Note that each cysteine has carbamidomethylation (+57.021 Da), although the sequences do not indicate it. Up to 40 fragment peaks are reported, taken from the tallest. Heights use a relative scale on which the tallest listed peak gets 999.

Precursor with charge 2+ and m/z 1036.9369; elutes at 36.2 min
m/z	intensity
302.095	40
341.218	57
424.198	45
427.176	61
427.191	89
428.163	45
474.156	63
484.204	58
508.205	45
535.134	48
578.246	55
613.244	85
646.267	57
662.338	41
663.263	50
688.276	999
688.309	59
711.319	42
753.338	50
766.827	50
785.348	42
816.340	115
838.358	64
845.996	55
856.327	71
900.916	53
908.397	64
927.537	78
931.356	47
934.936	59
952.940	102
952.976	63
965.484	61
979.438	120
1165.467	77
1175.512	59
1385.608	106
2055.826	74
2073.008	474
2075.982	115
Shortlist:
1) ILNM[+15.9949]AM[+15.9949]MAAYDQPVDDGEG, probability 40%
2) ILNMAM[+15.9949]M[+15.9949]AAYDQPVDDGEG, probability 30%
3) ILNM[+15.9949]AMM[+15.9949]AAYDQPVDDGEG, probability 15%
Same sequence; the site is what is uncertain.
Source protein: NADP-dependent malic enzyme (CCNA_03663, A0A0H3CFK2)
Identified fragments for the first candidate:
302.095: DGE internal
341.218: b3
474.156: y5-18
484.204: PVDDG internal
613.244: PVDDGE internal
688.276: y7
688.309: b6-18
816.340: y8
908.397: b8
931.356: y9
979.438: b9
1165.467: y11
1385.608: b12

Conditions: Biological source: Caulobacter vibrioides NA1000. The sample: strain: NA1000; material: whole cells. The proteins had been digested by trypsin. Acquisition was done on timsTOF Pro.